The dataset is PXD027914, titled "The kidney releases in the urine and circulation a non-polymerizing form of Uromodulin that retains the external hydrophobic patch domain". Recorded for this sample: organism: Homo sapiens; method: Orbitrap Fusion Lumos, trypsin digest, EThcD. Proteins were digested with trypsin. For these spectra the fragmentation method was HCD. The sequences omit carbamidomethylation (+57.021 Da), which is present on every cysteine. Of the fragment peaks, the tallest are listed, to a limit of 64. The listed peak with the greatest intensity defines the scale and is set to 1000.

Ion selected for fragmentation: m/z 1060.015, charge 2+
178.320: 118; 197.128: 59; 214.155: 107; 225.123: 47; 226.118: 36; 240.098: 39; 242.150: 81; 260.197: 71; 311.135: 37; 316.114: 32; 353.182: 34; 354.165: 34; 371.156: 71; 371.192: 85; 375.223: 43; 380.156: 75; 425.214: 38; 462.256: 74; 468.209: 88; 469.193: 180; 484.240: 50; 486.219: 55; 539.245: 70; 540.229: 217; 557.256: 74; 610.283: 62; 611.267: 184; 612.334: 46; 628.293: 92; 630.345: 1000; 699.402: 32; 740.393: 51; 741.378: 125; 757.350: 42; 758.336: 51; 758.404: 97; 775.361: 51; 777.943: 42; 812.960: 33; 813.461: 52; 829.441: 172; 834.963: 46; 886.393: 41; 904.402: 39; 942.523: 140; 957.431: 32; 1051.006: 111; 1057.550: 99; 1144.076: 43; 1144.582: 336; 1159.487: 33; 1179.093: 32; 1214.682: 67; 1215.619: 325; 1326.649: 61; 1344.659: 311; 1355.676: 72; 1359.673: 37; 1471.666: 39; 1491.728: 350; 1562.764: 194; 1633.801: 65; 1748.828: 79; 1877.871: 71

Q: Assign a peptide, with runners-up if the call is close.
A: QLEDAAFEASDLAQPASDLK (99%)

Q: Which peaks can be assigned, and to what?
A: a2 = 214.155, b2-NH3 = 225.123, QP internal = 226.118, b2 = 242.150, y2 = 260.197, EDA internal = 316.114, b3-H2O = 353.182, b3-NH3 = 354.165, PASD internal = 371.156, b3 = 371.192, y3 = 375.223, y4 = 462.256, b4-H2O = 468.209, b4-NH3 = 469.193, PASDL internal = 484.240, b4 = 486.219, b5-H2O = 539.245, b5-NH3 = 540.229, b5 = 557.256, b6-H2O = 610.283, b6-NH3 = 611.267, y6-H2O = 612.334, b6 = 628.293, y6 = 630.345, y7-H2O = 740.393, y7-NH3 = 741.378, b7-H2O = 757.350, b7-NH3 = 758.336, y7 = 758.404, b7 = 775.361, y8 = 829.441, b8-H2O = 886.393, b8 = 904.402, y9 = 942.523, b9-H2O = 957.431, p-H2O^2+ = 1051.006, y10 = 1057.550, y11 = 1144.582, b11-H2O = 1159.487, y12 = 1215.619, y13-H2O = 1326.649, y13 = 1344.659, b14-H2O = 1471.666, y14 = 1491.728, y15 = 1562.764, y16 = 1633.801, y17 = 1748.828, y18 = 1877.871

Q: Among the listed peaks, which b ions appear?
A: b2, b3, b4, b5, b6, b7 and b8.